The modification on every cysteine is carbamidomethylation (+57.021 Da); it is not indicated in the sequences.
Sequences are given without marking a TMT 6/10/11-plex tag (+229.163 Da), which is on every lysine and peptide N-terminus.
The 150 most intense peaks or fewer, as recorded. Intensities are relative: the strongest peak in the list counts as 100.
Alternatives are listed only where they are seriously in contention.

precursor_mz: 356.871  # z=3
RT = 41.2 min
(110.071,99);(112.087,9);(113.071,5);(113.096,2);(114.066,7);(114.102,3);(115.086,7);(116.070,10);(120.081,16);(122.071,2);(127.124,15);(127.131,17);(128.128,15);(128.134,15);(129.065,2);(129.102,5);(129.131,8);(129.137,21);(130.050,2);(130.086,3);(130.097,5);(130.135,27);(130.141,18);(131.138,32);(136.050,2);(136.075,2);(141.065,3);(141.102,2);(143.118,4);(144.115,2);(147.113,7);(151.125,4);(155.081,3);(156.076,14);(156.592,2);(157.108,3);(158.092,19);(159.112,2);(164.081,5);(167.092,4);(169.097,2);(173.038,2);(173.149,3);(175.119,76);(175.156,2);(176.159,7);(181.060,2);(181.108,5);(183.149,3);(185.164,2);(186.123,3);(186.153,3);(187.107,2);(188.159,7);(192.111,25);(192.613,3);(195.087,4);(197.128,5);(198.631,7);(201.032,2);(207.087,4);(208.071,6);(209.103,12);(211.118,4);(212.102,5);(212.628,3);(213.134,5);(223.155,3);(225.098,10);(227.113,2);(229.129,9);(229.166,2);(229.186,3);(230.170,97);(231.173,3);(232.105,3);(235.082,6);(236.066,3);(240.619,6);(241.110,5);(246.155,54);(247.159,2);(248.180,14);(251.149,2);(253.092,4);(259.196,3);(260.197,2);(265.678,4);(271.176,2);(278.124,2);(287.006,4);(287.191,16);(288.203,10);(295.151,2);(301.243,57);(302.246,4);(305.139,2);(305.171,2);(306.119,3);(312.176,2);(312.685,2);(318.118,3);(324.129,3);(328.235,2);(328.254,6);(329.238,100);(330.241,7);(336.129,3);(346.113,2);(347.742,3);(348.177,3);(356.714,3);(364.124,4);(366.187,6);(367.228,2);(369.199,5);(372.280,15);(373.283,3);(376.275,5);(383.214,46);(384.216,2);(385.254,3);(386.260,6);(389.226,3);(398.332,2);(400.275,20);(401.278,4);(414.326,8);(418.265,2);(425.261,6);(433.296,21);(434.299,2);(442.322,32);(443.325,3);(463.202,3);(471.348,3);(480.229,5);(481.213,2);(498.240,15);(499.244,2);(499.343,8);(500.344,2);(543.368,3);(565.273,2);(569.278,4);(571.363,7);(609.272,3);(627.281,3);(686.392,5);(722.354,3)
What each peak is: b(1) = 329.24; imm H = 110.07; whole tag = 230.17; y(1) = 175.12; a(1) = 301.24; y(3) = 383.21; b(2) = 442.32; reporter = 131.14; reporter = 130.14; y(3)(2+) = 192.11; reporter = 129.14; y(1)-17 = 158.09; reporter = 130.14; reporter = 127.13; y(4) = 498.24; reporter = 128.13; reporter = 127.12; reporter = 128.13; internal-AH = 209.10; imm R-17 = 112.09; reporter = 129.13; a(2) = 414.33; b(1) M+1 = 330.24; b(3) = 571.36; y(4)-18(2+) = 240.62; y(3)-17 = 366.19; internal-AH-28 = 181.11; y(4)-18 = 480.23; y(4)-17(2+) = 241.11; b(4) = 686.39; a(1) M+1 = 302.25; b(2) M+1 = 443.33; y(5)-18 = 609.27; y(1)-18 = 157.11; internal-DAH = 324.13; y(6)-18 = 722.35; a(3) = 543.37; whole tag M+1 = 231.17; y(5) = 627.28; y(3)(2+) M+1 = 192.61; y(3) M+1 = 384.22; y(4)-17 = 481.21; y(4) M+1 = 499.24; y(2)(2+) = 156.59; y(2)-17 = 295.15; y(2) = 312.18; y(5)-18(2+) = 305.14
Match: VLEDAHR, favoured, 65% or VLEDHAR, outside chance, 35%
The order of two neighbouring residues is in doubt.
Precursor neutral mass: 1067.591 Da

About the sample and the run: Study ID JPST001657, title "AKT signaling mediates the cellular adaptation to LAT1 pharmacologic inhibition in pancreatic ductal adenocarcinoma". Material from Homo sapiens was analysed. Conditions of this sample: strain: MIA PaCa-2; material: cells. The protein sample was treated with trypsin for digestion. The instrument used was Q Exactive.